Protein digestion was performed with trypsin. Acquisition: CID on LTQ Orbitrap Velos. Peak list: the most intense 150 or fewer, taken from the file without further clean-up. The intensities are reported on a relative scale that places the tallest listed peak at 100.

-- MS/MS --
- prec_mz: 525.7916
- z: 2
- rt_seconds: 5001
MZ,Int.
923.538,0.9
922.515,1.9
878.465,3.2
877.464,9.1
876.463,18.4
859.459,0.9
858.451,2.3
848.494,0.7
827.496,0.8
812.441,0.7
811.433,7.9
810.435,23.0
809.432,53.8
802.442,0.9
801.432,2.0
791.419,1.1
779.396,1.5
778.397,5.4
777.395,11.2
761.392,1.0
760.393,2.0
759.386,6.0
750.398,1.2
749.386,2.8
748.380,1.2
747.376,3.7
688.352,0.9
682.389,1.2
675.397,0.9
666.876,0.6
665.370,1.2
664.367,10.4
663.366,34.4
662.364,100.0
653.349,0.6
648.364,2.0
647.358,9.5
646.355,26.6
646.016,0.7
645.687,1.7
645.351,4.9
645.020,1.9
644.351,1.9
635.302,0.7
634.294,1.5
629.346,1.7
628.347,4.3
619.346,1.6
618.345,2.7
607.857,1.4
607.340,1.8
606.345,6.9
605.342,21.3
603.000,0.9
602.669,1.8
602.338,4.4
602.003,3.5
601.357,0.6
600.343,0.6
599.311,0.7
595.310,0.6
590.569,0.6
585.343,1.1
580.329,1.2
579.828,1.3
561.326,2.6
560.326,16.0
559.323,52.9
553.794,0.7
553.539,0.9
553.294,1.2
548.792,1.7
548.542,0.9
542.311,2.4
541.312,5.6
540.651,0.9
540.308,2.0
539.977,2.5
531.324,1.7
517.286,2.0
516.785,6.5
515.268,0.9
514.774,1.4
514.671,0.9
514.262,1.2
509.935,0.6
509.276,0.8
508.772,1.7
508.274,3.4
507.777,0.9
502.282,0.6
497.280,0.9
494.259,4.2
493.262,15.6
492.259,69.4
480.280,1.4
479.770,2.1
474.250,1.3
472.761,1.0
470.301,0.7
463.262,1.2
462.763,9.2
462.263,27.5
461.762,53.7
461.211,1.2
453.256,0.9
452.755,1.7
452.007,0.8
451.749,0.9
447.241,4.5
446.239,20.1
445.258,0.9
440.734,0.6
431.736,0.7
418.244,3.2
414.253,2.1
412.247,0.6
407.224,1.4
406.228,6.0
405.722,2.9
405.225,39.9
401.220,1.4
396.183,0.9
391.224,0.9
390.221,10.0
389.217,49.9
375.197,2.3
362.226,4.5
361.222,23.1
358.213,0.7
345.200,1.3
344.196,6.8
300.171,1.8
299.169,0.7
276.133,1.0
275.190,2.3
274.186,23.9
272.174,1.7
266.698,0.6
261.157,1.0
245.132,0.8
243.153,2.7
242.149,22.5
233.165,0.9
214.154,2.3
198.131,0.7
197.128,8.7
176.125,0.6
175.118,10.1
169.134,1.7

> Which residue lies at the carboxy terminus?
Arginine [R].

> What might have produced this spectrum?
GALFGLSMVR
Reliability: near certain, 99%
Other possibilities: -

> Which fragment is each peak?
662.364 y6, 492.259 y4, 809.432 y7, 461.762 y8++, 559.323 b6, 389.217 b4, 405.225 y3, 663.366 y6 M+1, 462.263 y8++ M+1, 646.355 b7, 274.186 y2, 361.222 a4, 810.435 y7 M+1, 242.149 b3, 605.342 y5, 446.239 b5, 876.463 b9, 560.326 b6 M+1, 493.262 y4 M+1, 777.395 b8, 664.367 y6 M+2, 175.118 y1, 390.221 b4 M+1, 647.358 b7 M+1, 462.763 y8++ M+2, 877.464 b9 M+1, 811.433 y7 M+2, 606.345 y5 M+1, 516.785 parent-H2O++, 406.228 y3 M+1, 759.386 b8-H2O, 541.312 b6-H2O, 778.397 b8 M+1, 447.241 b5 M+1, 362.226 a4 M+1, 628.347 b7-H2O, 418.244 a5, 878.465 b9 M+2, 243.153 b3 M+1, 561.326 b6 M+2, 542.311 b6-H2O M+1, 858.451 b9-H2O, 275.190 y2 M+1, 214.154 a3, 517.286 parent-H2O++ M+1, 760.393 b8-H2O M+1, 648.364 b7 M+2, 644.351 y6-H2O, 922.515 y8, 629.346 b7-H2O M+1, 452.755 y8-H2O++, 531.324 a6, 779.396 b8 M+2, 474.250 y4-H2O, 665.370 y6 M+3, 463.262 y8++ M+3, 791.419 y7-H2O, 261.157 LF internal, 761.392 b8-H2O M+2, 453.256 y8-H2O++ M+1, 233.165 LF-CO internal, 497.280 y9++, 391.224 b4 M+2, 859.459 b9-H2O M+1, 812.441 y7 M+3

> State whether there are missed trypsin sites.
None were missed.

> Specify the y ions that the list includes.
y1, y2, y3, y4, y5, y6, y7, y8 and y9.

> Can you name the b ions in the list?
b3, b4, b5, b6, b7, b8 and b9.